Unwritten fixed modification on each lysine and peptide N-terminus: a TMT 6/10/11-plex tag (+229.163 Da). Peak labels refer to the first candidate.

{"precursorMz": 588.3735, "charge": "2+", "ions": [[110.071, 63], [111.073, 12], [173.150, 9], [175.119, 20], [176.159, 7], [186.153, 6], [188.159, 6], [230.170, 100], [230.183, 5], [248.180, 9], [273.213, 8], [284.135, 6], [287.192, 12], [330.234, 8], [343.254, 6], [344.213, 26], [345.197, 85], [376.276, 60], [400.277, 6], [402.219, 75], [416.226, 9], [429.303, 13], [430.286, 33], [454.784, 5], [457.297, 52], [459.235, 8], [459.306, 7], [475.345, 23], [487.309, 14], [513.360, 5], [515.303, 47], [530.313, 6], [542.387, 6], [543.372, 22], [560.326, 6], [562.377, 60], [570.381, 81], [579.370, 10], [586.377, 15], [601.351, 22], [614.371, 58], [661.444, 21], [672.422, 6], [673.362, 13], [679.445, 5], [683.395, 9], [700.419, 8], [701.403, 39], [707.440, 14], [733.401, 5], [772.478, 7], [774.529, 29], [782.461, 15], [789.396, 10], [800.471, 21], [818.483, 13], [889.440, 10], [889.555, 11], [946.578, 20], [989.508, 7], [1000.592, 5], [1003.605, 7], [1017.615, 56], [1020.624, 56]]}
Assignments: 230.17 whole tag | 287.19 b1 | 376.28 y1 | 402.22 b2 | 475.35 y2 | 487.31 a3 | 515.30 b3 | 562.38 y3 | 579.37 precursor-H2O(2+) | 586.38 a4 | 614.37 b4 | 661.44 y4 | 683.40 b5-H2O | 701.40 b5 | 772.48 a6 | 774.53 y5 | 782.46 b6-H2O | 800.47 b6 | 889.56 y6
Suggested sequence: GDLVSVK, 99%
Modifications: only the fixed ones
Molecular formula: C47[13C]8H96N10[15N]2O15
Monoisotopic mass: 1174.7327 Da
Precursor mass error: -0.2 ppm
Matched intensity: 44%
Cleavages seen: 6 of 6
Observed mass: 1174.732 Da

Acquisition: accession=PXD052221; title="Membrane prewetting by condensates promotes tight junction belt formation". Sample origin: Canis lupus familiaris. Conditions of this sample: strain: MDCK-II. Protease used: trypsin. Instrument for these spectra: Orbitrap Fusion Lumos.